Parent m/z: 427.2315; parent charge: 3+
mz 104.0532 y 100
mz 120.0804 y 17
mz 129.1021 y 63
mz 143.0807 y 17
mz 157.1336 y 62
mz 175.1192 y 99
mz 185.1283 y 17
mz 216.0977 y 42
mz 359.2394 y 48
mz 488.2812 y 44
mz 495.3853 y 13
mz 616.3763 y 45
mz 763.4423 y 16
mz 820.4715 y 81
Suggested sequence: IAGSMGFKEALR
Confidence: 0.99
Chemical formula: C56H94N16O16S
Monoisotopic mass: 1278.6754 Da
Matched intensity: 86%
Cleavages seen: 7 of 11
Measured neutral mass: 1278.673 Da
Order taken from the database: I1-A2, G3-M5, A10-L11
Fragment matches: 104.0532 -> immonium M | 175.1192 -> y1 | 820.4715 -> y7 | 157.1336 -> a2 | 359.2394 -> y3 | 616.3763 -> y5 | 488.2812 -> y4 | 216.0977 -> int AGS | 120.0804 -> immonium F | 185.1283 -> b2 | 763.4423 -> y6

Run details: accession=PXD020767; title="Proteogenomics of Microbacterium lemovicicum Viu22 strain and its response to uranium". The sample under study is from Microbacterium sp. LEw-1055. Sample details: strain: Viu22. Peptides were produced with trypsin as the protease. Spectrometer: Q Exactive HF.